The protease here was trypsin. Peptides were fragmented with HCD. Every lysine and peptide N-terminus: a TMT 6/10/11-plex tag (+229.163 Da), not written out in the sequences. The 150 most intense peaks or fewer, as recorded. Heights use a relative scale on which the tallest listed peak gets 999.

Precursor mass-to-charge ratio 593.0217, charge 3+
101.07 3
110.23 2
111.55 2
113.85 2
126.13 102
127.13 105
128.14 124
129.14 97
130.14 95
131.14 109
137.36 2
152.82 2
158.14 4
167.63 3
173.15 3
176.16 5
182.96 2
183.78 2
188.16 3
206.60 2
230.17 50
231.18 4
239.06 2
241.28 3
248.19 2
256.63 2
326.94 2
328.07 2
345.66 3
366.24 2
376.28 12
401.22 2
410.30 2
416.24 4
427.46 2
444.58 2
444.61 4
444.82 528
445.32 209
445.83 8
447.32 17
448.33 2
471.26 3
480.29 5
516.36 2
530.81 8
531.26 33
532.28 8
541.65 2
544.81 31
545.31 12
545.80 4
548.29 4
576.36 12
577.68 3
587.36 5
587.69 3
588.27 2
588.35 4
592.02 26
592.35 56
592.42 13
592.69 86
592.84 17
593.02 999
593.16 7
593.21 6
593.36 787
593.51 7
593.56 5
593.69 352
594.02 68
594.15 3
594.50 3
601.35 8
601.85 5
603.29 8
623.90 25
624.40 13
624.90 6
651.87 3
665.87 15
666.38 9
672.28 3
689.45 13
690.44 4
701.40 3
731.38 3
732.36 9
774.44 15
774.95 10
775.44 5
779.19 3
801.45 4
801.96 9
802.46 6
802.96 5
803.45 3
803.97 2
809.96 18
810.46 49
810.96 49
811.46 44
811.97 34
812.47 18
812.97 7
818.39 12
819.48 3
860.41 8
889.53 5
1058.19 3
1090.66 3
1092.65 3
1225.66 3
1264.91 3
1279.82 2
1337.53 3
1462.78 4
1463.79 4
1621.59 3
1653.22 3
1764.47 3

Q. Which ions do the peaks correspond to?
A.
| m/z | ion |
|---|---|
| 376.28 | y1 +K |
| 447.32 | y2 +A |
| 576.36 | y3 +E |
| 689.45 | y4 +I |
| 889.53 | y6 +AE |
| 623.90 | y7²⁺ +K |
| 416.24 | b2 +GE |
| 531.26 | b3 +D |
| 480.29 | b5²⁺ +KA |
| 544.81 | b6²⁺ +E |
| 601.35 | b7²⁺ +I |
| 665.87 | b8²⁺ +E |
| 701.40 | b9²⁺ +A |
| 593.02 | parent³⁺ |
| 230.17 | tag ion |
| 126.13 | reporter ion |
| 127.13 | reporter ion |
| 128.14 | reporter ion |
| 129.14 | reporter ion |
| 130.14 | reporter ion |
| 131.14 | reporter ion |
| 231.18 | tag ion+i |
| 545.31 | b6²⁺+i |
| 593.36 | parent³⁺+i |
| 593.69 | parent³⁺+2i |
| 594.02 | parent³⁺+3i |
| 601.85 | b7²⁺+i |
| 624.40 | y7²⁺+i |
| 624.90 | y7²⁺+2i |
| 666.38 | b8²⁺+i |
| 690.44 | y4+i |

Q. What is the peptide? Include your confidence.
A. GEDKAEIEAK (very strong, 99%)